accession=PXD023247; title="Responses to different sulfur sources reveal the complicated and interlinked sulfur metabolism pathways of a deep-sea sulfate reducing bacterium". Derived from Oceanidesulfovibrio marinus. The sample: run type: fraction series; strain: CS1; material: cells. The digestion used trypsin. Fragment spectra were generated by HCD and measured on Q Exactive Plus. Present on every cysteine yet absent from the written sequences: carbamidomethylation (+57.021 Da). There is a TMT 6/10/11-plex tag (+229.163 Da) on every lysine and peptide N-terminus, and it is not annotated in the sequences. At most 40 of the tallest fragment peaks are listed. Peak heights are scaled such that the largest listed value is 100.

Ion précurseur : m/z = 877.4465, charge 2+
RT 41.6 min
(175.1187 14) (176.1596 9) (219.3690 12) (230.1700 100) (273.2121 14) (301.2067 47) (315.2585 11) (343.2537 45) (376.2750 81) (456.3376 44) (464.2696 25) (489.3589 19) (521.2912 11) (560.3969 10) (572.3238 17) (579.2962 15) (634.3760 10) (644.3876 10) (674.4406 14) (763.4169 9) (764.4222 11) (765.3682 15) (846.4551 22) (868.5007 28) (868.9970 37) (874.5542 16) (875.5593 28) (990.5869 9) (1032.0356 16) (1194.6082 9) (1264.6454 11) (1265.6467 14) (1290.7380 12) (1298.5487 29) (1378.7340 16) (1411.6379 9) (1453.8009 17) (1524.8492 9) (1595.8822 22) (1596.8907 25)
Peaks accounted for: 175.1187 [y1+ +R], 1298.5487 [y10+], 1411.6379 [y11+ +L], 343.2537 [b1+ +L], 456.3376 [b2+ +L], 315.2585 [a1+], 230.1700 [tag ion]
Plausible peptides:
#1 LLPCTEETFVCR (confidence 0.90)
Elemental formula: C73[13C]4H125N18[15N]O23S2
Theoretical neutral mass: 1752.8742 Da
Precursor error: +2.4 ppm
Intensity explained: 29%
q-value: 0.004
Protein: Methylthioribose-1-phosphate isomerase (mtnA, A0A6P1ZH20)
Position in protein: 21-32
Taxon: Oceanidesulfovibrio marinus
Measured neutral mass: 1752.878 Da
Order taken from the database: P3-C11